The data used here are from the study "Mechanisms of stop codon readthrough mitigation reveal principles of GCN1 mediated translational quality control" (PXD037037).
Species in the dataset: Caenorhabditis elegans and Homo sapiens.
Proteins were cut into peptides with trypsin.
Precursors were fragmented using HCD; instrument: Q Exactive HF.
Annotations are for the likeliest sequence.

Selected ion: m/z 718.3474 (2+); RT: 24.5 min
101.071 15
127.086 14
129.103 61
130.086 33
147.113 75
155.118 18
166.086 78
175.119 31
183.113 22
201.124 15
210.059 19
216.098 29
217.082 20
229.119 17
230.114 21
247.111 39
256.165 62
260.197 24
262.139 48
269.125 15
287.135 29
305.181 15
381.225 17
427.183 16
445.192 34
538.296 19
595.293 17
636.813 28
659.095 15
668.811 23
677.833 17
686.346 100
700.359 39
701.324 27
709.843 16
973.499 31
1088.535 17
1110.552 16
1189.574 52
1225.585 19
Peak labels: 101.07 = imm. Q, 129.10 = y1-H2O, 130.09 = y1-NH3, 147.11 = y1, 183.11 = b2-CH4SO, 247.11 = b2, 262.14 = y2, 595.29 = y10++, 636.81 = y11-CH4SO++, 668.81 = y11++, 686.35 = precursor-CH4SO++, 973.50 = y8, 1088.54 = y9, 1110.55 = b10-CH4SO, 1189.57 = y10, 1225.59 = b11-CH4SO
Best hit: VM(+15.99)TDNAQRLEDK (confident)
Modifications: oxidation on M2 | Calculated mass: 1434.6773 Da | Intensity explained: 49% | Bonds covered: 6 of 11 | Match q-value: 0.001 | Residues the ladder does not order: N5-E10